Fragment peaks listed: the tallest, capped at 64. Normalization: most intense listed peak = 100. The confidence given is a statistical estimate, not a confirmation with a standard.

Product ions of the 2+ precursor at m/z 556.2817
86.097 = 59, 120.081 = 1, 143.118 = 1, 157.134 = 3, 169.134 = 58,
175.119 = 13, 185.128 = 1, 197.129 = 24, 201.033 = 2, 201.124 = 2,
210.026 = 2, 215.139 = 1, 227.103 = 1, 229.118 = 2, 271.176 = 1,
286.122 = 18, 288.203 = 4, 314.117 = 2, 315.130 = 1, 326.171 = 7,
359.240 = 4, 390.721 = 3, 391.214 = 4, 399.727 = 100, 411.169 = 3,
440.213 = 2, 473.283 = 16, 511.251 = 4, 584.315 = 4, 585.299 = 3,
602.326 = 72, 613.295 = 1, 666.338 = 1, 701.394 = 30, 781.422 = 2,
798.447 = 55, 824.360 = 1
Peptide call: C[+39.9949]GIPVENAIR, probability 0.75
Neutral mass: 1110.549 Da
Peak identities: y7^2 399.727; y5 602.326; imm L/I 86.097; internal PV-CO 169.134; y7 798.447; y6 701.394; internal PV 197.129; a3 286.122; y4 473.283; y1 175.119; internal PVE 326.171; y3 359.240; y7-NH3^2 391.214; y2 288.203; y5-H2O 584.315; internal PVENA 511.251; b4 411.169; y7-H2O^2 390.721; internal AI-CO 157.134; y5-NH3 585.299; b3 314.117; b2 201.033; y7-NH3 781.422; internal PVEN 440.213; internal VE 229.118; internal VE-CO 201.124; internal AI 185.128; b8 824.360; y2-NH3 271.176; internal ENA 315.130

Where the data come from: The sample was prepared from Synechocystis sp. PCC 6803 substr. GT-I. Bead-beating lysis in 8 M urea/TEAB, DTT/CAA reduction-alkylation, Lys-C then trypsin digestion, C18 Sep-Pak cleanup; nanoLC on 50 cm C18 column, 90 min gradient, Q Exactive HF data-dependent Top 8 acquisition. Conditions of this sample: strain: PCC 6803 substrain GT-I; material: cells; medium: BG-11; setting: turbidostat photobioreactor, artificial day-night light regime, 7% CO2. The proteins were cleaved with trypsin. Instrument: Q Exactive HF (fragmentation by HCD).